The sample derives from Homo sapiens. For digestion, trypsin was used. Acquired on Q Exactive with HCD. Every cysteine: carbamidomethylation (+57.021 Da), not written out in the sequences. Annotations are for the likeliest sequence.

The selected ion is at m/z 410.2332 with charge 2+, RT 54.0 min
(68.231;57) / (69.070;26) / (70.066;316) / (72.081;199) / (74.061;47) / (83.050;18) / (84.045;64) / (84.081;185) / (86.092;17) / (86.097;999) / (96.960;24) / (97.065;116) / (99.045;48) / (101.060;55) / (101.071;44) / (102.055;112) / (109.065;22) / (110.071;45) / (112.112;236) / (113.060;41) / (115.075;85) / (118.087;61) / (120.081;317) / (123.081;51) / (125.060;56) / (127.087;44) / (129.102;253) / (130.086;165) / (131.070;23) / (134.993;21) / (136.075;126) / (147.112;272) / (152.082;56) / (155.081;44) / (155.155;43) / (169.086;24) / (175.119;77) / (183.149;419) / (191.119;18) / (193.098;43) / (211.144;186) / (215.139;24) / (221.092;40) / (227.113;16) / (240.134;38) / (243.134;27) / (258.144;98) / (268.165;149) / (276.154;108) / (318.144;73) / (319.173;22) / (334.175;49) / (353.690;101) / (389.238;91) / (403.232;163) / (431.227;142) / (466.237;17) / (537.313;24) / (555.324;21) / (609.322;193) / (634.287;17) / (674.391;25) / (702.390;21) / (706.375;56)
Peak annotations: no assignments
Leading candidate: unknown